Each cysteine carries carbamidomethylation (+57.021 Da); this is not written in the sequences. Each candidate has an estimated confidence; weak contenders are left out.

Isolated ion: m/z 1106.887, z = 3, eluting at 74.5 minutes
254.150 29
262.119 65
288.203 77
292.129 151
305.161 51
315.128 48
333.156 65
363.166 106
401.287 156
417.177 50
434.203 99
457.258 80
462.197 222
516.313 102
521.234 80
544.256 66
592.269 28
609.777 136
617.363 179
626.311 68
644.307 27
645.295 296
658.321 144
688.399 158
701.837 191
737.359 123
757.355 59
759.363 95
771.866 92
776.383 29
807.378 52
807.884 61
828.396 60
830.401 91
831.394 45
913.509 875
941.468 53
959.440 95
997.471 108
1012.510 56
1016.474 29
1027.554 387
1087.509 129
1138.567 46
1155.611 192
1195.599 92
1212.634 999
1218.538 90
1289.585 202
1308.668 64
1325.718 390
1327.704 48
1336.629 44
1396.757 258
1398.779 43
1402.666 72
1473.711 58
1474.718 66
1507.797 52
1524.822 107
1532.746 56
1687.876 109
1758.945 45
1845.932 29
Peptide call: FGGAEPVTAEGAMALASAYQAIGQNPQATDLIR
Match confidence: 0.99
Modified residues: none | Formula: C144H228N40O48S | Calculated monoisotopic mass: 3317.6350 Da | Cleavages seen: 26 of 32 | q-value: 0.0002 | Taxon: Caulobacter vibrioides | Specificity: one end was not made by the enzyme
Marked peaks: y11 1212.634 | y8 913.509 | y12 1325.718 | y9 1027.554 | y13 1396.757 | b5 462.197 | b14 1289.585 | y10 1155.611 | y5 617.363 | y6 688.399 | y3 401.287 | int YQ 292.129 | b7 658.321 | b12 1087.509 | y15 1687.876 | y14 1524.822 | int AYQ 363.166 | y4 516.313 | a5 434.203 | b8 759.363 | b10 959.440 | y11-17 1195.599 | b9 830.401 | b13 1218.538 | y8^2 457.258 | y2 288.203 | b15 1402.666 | int PQATDL 626.311 | b16 13C 1474.718 | b3 262.119 | b4 333.156 | b16 1473.711 | y14-17 1507.797 | a4 305.161 | int GGAE 315.128 | y17 1845.932 | b11 1016.474

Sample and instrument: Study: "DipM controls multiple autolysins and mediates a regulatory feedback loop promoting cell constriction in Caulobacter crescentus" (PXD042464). The sample comes from Caulobacter vibrioides. Sample conditions: strain: NA1000 derivative; material: cells; extract: anti-FLAG co-immunoprecipitation after formaldehyde crosslinking. Proteins were proteolysed with trypsin. The measurements used Q Exactive Plus as the mass spectrometer and HCD for fragmentation.